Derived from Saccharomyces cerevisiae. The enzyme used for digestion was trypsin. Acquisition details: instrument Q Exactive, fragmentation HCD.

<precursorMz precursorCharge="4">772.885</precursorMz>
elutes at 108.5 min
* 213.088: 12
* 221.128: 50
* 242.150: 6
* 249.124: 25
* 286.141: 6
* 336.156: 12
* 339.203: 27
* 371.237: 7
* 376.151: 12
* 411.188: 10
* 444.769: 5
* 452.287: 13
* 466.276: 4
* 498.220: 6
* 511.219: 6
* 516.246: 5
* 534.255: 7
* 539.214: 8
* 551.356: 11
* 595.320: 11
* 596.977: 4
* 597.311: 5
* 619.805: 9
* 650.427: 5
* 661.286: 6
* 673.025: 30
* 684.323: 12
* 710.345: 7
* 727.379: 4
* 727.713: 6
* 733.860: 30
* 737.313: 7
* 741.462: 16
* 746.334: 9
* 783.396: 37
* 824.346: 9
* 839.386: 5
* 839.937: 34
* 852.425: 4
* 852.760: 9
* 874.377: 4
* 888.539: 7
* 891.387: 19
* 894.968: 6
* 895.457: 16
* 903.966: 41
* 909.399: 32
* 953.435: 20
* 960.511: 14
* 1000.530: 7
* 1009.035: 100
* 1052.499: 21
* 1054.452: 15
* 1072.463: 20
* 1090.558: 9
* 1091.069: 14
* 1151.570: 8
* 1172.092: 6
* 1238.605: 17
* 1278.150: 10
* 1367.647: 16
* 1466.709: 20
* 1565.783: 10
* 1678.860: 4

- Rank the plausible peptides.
  #1 TFSPTPDYYPLQLVVESVVNEDERYK - 99%

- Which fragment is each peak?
  466.276 [y3]; 595.320 [y4]; 710.345 [y5]; 839.386 [y6]; 953.435 [y7]; 1052.499 [y8]; 1151.570 [y9]; 1238.605 [y10]; 619.805 [y10²⁺]; 1367.647 [y11]; 684.323 [y11²⁺]; 1466.709 [y12]; 733.860 [y12²⁺]; 1565.783 [y13]; 783.396 [y13²⁺]; 1678.860 [y14]; 839.937 [y14²⁺]; 903.966 [y15²⁺]; 960.511 [y16²⁺]; 1009.035 [y17²⁺]; 673.025 [y17³⁺]; 1090.558 [y18²⁺]; 727.379 [y18³⁺]; 1172.092 [y19²⁺]; 1278.150 [y21²⁺]; 852.425 [y21³⁺]; 249.124 [b2]; 336.156 [b3]; 534.255 [b5]; 746.334 [b7]; 909.399 [b8]; 1072.463 [b9]; 411.188 [y6-H2O²⁺]; 894.968 [y15-H2O²⁺]; 895.457 [y15-NH3²⁺]; 1000.530 [y17-NH3²⁺]; 516.246 [b5-H2O]; 891.387 [b8-H2O]; 1054.452 [b9-H2O]; 221.128 [a2]; 213.088 [internal PD]; 242.150 [internal LQ]; 286.141 [internal SPT]; 339.203 [internal PLQ]; 376.151 [internal PDY]; 452.287 [internal PLQL]; 539.214 [internal PDYY]; 551.356 [internal PLQLV]; 650.427 [internal PLQLVV]; 737.313 [internal PTPDYY]; 727.713 [y18³⁺ isotope]; 852.760 [y21³⁺ isotope]; 1091.069 [y18²⁺ isotope]

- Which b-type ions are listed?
  b2, b3, b5, b7, b8 and b9.

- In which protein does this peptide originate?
  5'-3' exoribonuclease 1 (XRN1, P22147), residues 887 to 912.